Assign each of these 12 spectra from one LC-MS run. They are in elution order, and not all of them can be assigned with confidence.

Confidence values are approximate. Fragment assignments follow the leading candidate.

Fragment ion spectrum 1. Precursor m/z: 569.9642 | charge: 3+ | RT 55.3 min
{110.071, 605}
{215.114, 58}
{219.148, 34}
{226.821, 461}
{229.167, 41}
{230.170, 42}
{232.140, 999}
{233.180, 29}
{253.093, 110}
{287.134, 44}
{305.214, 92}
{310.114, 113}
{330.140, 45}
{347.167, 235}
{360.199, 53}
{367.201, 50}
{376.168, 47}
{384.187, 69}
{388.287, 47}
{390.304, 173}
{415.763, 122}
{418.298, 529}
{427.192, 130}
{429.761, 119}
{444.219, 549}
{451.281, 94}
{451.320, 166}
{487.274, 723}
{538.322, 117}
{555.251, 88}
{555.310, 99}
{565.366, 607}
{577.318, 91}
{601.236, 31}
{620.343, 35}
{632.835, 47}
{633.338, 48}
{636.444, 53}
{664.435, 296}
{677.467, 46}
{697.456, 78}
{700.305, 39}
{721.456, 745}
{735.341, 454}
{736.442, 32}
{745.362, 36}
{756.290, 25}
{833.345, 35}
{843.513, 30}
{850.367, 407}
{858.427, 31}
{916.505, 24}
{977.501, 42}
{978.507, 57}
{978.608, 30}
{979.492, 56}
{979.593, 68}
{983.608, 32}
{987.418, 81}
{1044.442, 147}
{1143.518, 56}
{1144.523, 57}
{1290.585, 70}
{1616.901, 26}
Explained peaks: 232.14 is y2, 347.17 is y3, 444.22 is y4, 735.34 is y6, 850.37 is y7, 987.42 is y8, 1044.44 is y9, 1143.52 is y10, 1290.59 is y11, 418.30 is b1, 565.37 is b2, 664.44 is b3, 721.46 is b4, 429.76 is b5^2, 487.27 is b6^2, 632.84 is b8^2, 215.11 is y2-NH3, 330.14 is y3-NH3, 427.19 is y4-NH3, 555.25 is y5-NH3, 833.35 is y7-NH3, 390.30 is a1, 636.44 is a3, 253.09 is internal HD, 310.11 is internal GHD, 110.07 is H immonium, 305.21 is whole tag, 633.34 is b8^2 M+1, 1144.52 is y10 M+1
Likeliest peptide: (tmtpro)-IFVGHDYQPN(deam)GR
Estimated confidence: 99%
Matched intensity: 77% | Source protein: Metallo-beta-lactamase superfamily protein (Bd1301, Q6MNF6) | Precursor neutral mass: 1706.871 Da

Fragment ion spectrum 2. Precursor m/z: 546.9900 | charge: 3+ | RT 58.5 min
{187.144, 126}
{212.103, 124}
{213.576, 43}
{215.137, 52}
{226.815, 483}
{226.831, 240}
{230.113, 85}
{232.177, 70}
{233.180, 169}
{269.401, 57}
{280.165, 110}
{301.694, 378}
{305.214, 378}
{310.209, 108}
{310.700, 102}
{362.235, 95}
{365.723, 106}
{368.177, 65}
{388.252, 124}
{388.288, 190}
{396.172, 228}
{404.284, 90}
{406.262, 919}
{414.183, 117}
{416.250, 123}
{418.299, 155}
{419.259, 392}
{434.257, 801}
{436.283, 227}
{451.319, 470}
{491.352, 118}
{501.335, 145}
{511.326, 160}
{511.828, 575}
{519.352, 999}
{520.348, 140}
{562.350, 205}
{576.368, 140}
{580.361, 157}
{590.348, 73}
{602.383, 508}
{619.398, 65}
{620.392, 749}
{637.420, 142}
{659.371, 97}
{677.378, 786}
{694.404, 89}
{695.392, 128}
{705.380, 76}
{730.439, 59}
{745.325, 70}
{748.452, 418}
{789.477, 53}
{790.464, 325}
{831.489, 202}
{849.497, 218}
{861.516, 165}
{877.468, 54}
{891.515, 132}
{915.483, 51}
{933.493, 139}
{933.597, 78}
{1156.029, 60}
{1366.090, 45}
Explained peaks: 451.32 is y1, 580.36 is y2, 677.38 is y3, 790.46 is y4, 891.52 is y5, 406.26 is b1, 519.35 is b2, 620.39 is b3, 748.45 is b4, 849.50 is b5, 562.35 is y2-H2O, 659.37 is y3-H2O, 501.34 is b2-H2O, 602.38 is b3-H2O, 730.44 is b4-H2O, 831.49 is b5-H2O, 491.35 is a2, 187.14 is internal LT-CO, 212.10 is internal TQ-H2O, 215.14 is internal LT, 230.11 is internal TQ, 305.21 is whole tag
Likeliest peptide: (tmtpro)-TLTQTLN(-nh3)EK(tmtpro)
Estimated confidence: 75%
Precursor neutral mass: 1637.948 Da

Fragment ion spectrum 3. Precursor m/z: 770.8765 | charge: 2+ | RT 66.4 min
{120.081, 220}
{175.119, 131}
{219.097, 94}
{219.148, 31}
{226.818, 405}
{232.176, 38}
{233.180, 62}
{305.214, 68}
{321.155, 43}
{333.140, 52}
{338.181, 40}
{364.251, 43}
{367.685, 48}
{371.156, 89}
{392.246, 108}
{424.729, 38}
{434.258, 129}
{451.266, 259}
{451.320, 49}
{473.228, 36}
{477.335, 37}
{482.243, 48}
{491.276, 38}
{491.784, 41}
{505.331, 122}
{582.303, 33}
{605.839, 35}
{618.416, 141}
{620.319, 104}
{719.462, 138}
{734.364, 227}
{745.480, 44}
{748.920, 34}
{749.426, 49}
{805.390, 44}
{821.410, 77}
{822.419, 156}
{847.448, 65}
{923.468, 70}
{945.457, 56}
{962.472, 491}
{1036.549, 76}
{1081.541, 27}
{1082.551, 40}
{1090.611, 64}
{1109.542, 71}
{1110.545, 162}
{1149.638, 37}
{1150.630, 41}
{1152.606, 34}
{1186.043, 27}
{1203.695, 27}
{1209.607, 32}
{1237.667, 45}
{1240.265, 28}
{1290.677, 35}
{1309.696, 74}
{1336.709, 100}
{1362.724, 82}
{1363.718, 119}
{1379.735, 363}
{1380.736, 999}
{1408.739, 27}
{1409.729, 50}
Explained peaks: 219.10 is y2, 333.14 is y4, 434.26 is b1, 491.28 is b2, 620.32 is b3, 734.36 is b4, 847.45 is b5, 962.47 is b6, 1109.54 is b7, 1081.54 is a7, 120.08 is F immonium, 305.21 is whole tag
Likeliest peptide: (tmtpro)-EGQ(deam)NLDFVGGAE
Estimated confidence: 95%
Matched intensity: 24% | Precursor neutral mass: 1539.738 Da

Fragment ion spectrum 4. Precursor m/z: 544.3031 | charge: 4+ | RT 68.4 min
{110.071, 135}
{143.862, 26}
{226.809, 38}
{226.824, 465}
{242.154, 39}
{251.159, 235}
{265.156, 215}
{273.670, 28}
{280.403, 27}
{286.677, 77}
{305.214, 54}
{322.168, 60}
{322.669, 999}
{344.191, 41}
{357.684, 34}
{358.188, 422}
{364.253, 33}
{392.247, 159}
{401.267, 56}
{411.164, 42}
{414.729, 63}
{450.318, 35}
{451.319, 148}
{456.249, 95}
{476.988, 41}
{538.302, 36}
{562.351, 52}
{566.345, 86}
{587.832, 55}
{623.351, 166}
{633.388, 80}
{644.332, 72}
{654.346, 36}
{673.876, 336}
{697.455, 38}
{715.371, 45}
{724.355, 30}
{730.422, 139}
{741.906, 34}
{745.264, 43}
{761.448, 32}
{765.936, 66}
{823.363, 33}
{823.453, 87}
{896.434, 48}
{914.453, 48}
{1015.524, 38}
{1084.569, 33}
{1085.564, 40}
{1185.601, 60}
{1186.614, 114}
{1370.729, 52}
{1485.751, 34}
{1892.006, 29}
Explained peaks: 451.32 is y1, 538.30 is y7^2, 587.83 is y8^2, 623.35 is y9^2, 673.88 is y10^2, 730.42 is y11^2, 765.94 is y12^2, 823.45 is y13^2, 392.25 is b1, 265.16 is b2^2, 644.33 is b3, 322.67 is b3^2, 715.37 is b4, 358.19 is b4^2, 414.73 is b5^2, 456.25 is b6-H2O^2, 364.25 is a1, 110.07 is H immonium, 305.21 is whole tag
Likeliest peptide: (tmtpro)-SHDALTAVTSLSVDK(tmtpro) + a sodium ion in place of a proton (+21.982 Da) (site open)
Estimated confidence: 90%
Precursor neutral mass: 2173.183 Da

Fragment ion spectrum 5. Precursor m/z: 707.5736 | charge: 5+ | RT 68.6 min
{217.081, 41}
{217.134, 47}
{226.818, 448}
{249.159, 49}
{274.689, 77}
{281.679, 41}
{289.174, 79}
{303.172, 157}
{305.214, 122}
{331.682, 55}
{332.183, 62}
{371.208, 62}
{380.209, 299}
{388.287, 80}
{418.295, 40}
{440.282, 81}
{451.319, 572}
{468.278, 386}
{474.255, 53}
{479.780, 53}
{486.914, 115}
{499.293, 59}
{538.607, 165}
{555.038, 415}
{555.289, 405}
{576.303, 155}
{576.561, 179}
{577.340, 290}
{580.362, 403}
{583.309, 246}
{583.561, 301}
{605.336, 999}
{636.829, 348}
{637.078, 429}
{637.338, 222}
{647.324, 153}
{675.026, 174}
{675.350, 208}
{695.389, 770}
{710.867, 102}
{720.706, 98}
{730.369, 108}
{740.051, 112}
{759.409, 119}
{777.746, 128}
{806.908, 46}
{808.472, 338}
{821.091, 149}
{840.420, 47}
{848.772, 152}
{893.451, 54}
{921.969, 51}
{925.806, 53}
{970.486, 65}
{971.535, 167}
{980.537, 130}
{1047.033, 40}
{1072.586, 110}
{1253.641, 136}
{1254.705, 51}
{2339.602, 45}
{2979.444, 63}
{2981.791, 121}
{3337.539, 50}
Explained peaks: 451.32 is y1, 580.36 is y2, 695.39 is y3, 808.47 is y4, 971.54 is y5, 1072.59 is y6, 468.28 is b1, 605.34 is b2, 303.17 is b2^2, 759.41 is b4, 380.21 is b4^2, 675.03 is b13^3, 720.71 is b14^3, 821.09 is b17^3, 281.68 is y2-H2O^2, 371.21 is b4-H2O^2, 440.28 is a1, 577.34 is a2, 217.08 is internal SE, 305.21 is whole tag
Likeliest peptide: (tmtpro)-YHPGPFAGSEK(tmtpro)ENHGLMTYLDEK(tmtpro) with an M+1 precursor
Estimated confidence: 98%
Matched intensity: 47% | Source protein: Putative carboxypeptidase (Bd1776, Q6MM67) | Precursor neutral mass: 3532.832 Da (M+1 peak)

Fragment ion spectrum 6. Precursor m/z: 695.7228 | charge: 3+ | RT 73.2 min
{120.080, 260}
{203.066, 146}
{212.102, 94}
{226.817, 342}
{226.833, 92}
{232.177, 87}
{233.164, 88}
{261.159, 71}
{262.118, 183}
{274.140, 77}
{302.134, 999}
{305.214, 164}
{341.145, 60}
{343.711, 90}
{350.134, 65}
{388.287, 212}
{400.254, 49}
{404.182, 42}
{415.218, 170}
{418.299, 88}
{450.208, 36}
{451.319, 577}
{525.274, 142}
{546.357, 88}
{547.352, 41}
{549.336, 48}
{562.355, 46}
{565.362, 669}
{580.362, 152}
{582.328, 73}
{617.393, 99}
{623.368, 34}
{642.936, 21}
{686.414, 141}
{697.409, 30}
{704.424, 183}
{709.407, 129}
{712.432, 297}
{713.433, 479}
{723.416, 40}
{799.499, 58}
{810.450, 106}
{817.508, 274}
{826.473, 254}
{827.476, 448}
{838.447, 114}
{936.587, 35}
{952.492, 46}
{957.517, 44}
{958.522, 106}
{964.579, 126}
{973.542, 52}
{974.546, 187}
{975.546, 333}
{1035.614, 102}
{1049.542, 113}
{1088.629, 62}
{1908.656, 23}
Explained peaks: 451.32 is y1, 580.36 is y2, 709.41 is y3, 838.45 is y4, 952.49 is y5, 1049.54 is y6, 525.27 is y6^2, 418.30 is b1, 546.36 is b2, 617.39 is b3, 704.42 is b4, 817.51 is b5, 964.58 is b6, 1035.61 is b7, 562.36 is y2-H2O, 686.41 is b4-H2O, 799.50 is b5-H2O, 936.59 is a6, 341.15 is internal PNE, 120.08 is F immonium, 305.21 is whole tag
Likeliest peptide: (tmtpro)-IQASLFAPNEEEK(tmtpro) with an M+1 precursor
Estimated confidence: 99%
Matched intensity: 33% | Precursor neutral mass: 2084.147 Da (M+1 peak)

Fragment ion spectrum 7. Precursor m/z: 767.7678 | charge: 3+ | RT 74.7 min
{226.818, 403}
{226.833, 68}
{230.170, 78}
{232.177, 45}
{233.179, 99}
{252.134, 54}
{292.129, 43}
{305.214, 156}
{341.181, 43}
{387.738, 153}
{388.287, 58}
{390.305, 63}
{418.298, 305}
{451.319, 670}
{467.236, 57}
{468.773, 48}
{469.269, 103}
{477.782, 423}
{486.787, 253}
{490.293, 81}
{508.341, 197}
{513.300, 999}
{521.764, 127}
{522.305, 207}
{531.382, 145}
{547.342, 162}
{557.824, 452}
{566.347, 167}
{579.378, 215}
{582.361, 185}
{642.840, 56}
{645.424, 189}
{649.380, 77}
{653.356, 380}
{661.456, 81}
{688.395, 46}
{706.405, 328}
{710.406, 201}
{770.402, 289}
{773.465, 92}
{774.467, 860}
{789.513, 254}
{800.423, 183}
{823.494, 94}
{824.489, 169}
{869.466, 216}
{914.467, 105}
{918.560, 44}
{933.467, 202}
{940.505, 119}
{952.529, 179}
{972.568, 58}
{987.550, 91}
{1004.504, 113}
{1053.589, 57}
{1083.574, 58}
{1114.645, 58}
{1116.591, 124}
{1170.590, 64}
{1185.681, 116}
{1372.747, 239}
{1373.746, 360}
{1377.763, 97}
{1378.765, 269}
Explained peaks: 451.32 is y1, 508.34 is y2, 579.38 is y3, 789.51 is y5, 918.56 is y6, 490.29 is b3, 653.36 is b4, 800.42 is b5, 914.47 is b6, 1170.59 is b8, 305.21 is whole tag
Likeliest peptide: (tmtpro)-AGGYFNQQIVEPIAGK(tmtpro) with an M+1 precursor
Estimated confidence: 99%
Matched intensity: 20% | Precursor neutral mass: 2300.282 Da (M+1 peak)

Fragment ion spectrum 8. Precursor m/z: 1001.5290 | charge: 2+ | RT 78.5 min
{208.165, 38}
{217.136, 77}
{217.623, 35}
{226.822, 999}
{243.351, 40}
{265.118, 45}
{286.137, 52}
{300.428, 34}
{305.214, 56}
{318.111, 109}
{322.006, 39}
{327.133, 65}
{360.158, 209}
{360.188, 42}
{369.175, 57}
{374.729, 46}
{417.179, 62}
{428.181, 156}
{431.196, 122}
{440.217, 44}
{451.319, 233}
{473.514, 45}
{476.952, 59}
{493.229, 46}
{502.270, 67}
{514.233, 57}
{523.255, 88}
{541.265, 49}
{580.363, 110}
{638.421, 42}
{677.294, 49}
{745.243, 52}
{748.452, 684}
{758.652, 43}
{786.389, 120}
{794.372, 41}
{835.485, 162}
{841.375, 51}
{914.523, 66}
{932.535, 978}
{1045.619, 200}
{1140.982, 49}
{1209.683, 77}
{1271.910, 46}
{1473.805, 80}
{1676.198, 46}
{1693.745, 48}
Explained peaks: 451.32 is y1, 580.36 is y2, 748.45 is y4, 835.49 is y5, 932.54 is y6, 1045.62 is y7, 360.16 is b3, 431.20 is b4, 794.37 is b7, 914.52 is y6-H2O, 217.14 is a2, 265.12 is internal TY, 286.14 is internal DAV, 318.11 is internal MDA, 327.13 is internal YY, 417.18 is internal MDAV, 428.18 is internal TYY, 440.22 is internal YYL, 541.27 is internal TYYL, 305.21 is whole tag
Likeliest peptide: LMDAVTYYLPSPAEK(tmtpro)
Estimated confidence: 99%
Matched intensity: 60% | Source protein: Elongation factor G 2 (fusA2, Q6MP77) | Precursor neutral mass: 2001.043 Da

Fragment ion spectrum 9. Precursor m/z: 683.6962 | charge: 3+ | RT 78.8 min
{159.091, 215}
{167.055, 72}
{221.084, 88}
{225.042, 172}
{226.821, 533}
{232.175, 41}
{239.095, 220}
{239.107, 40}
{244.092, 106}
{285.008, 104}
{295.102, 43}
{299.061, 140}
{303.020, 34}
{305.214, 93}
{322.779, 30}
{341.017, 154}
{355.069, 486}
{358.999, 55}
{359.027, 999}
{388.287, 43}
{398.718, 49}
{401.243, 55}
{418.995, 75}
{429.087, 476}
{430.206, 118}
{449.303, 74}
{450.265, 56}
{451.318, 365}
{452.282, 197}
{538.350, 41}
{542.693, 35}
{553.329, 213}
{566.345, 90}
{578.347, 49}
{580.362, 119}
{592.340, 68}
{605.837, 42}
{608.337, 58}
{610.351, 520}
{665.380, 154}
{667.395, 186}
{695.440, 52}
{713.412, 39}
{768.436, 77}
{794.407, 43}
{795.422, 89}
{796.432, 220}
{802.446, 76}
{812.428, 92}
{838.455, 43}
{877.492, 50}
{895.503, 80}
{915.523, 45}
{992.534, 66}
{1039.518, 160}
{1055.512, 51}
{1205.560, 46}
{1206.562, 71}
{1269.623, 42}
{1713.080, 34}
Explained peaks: no ion series assigned
Likeliest peptide: no reliable match
Precursor neutral mass: 2048.067 Da

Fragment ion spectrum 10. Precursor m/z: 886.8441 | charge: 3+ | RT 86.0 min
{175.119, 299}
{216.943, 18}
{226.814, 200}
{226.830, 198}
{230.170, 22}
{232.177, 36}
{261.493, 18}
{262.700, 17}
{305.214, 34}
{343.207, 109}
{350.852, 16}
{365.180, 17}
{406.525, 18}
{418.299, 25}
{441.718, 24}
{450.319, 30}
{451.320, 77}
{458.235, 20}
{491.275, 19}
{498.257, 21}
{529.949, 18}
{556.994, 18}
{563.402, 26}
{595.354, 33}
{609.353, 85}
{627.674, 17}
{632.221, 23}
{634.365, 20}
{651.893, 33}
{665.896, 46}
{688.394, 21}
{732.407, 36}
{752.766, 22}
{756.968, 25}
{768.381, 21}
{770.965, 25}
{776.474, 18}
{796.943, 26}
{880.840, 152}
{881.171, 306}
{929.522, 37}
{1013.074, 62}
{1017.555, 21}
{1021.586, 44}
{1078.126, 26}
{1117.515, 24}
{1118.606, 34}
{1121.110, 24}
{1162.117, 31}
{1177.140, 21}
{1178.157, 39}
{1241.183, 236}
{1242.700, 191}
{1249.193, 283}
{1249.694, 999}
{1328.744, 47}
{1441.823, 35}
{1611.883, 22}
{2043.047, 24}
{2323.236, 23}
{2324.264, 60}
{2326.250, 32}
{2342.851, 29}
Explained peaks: 175.12 is y1, 688.39 is y6, 1017.56 is y9, 1118.61 is y10, 1328.74 is y12, 1441.82 is y13, 1013.07 is y15^2, 1121.11 is y17^2, 418.30 is b1, 634.37 is b3, 609.35 is b5^2, 665.90 is b6^2, 770.97 is b8^2, 929.52 is b11^2, 1021.59 is b13^2, 1078.13 is b14^2, 1242.70 is b17^2, 880.84 is parent-H2O^3, 881.17 is parent-NH3^3, 305.21 is whole tag
Likeliest peptide: (tmtpro)-LSEK(tmtpro)ELPLTESLALTIDR plus a sodium ion in place of a proton (+21.982 Da), site not determined
Estimated confidence: 90%
Precursor neutral mass: 2657.510 Da

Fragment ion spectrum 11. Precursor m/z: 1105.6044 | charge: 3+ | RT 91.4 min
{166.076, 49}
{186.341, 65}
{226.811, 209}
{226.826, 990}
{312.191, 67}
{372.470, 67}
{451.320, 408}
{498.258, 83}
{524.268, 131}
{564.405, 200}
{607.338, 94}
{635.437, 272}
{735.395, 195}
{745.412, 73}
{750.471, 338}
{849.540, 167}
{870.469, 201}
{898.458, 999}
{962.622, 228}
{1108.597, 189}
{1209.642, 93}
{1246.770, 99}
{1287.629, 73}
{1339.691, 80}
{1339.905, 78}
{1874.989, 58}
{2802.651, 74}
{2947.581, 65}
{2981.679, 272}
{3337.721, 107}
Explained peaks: 451.32 is y1, 564.41 is y2, 635.44 is y3, 750.47 is y4, 849.54 is y5, 962.62 is y6, 1246.77 is y9, 607.34 is b3, 735.40 is b5, 898.46 is b6, 1108.60 is b8, 1209.64 is b9, 870.47 is a6, 312.19 is internal PIT
Likeliest peptide: (tmtpro)-STNAGYPITETLSGSGDLGQVLVDAIK(tmtpro)
Estimated confidence: 90%
Matched intensity: 59% | Precursor neutral mass: 3313.791 Da

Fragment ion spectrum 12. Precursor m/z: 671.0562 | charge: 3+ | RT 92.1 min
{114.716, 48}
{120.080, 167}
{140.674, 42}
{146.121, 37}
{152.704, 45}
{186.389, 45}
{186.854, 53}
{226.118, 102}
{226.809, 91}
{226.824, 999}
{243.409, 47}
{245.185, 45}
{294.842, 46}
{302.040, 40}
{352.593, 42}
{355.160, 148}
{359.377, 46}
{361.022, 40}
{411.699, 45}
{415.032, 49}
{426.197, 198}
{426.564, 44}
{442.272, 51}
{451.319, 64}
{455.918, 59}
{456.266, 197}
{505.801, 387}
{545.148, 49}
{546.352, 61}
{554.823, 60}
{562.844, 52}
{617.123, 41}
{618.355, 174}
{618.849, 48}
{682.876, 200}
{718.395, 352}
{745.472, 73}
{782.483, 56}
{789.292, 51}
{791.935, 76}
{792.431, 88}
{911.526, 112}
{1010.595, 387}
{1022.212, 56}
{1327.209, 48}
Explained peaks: 245.19 is y2, 546.35 is b3, 782.48 is b5, 911.53 is b6, 456.27 is b6^2, 1010.60 is b7, 505.80 is b7^2, 618.36 is b9^2, 682.88 is b10^2, 718.40 is b11^2, 791.94 is b12^2, 226.12 is internal PQ, 355.16 is internal PQE, 426.20 is internal PQEA, 120.08 is F immonium, 792.43 is b12^2 M+1
Likeliest peptide: (tmtpro)-AIGHVEVPQEAFLAIL
Estimated confidence: 99%
Matched intensity: 53% | Source protein: Elongation factor 4 (lepA, P60930) | Precursor neutral mass: 2010.147 Da

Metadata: Digestion protease: trypsin. Measurements were performed with Orbitrap Fusion Lumos as the instrument.